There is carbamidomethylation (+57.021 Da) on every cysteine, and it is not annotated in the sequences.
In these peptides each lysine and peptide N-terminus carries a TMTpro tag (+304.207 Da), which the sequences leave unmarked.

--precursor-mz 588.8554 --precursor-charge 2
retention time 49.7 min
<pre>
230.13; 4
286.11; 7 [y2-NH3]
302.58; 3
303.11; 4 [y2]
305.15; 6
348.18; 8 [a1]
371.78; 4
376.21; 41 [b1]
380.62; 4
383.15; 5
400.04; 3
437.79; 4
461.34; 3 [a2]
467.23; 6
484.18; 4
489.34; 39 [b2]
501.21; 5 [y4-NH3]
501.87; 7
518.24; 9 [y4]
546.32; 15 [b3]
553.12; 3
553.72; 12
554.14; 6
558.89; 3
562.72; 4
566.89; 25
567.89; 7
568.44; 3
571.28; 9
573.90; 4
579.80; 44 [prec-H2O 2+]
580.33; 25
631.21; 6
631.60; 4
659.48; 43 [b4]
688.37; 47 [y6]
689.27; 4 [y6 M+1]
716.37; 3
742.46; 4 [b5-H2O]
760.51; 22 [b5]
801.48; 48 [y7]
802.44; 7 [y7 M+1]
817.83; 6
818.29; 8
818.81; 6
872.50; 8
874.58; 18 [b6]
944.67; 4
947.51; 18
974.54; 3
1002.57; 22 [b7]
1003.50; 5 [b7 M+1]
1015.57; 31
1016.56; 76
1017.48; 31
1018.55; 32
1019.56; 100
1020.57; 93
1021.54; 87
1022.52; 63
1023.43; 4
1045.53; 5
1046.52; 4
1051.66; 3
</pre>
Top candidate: AIGITNQR, 50%; alternatively ALGITNQR, 50%

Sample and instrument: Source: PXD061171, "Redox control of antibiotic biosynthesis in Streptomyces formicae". Organism(s): Streptomyces formicae. Experimental condition: material: whole-cell biomass; medium: SFM agar; time: 5 days growth. Cleaved with trypsin. MS2 spectra: CID, acquired on Orbitrap Eclipse. Fragment m/z values are accurate only to about 0.5.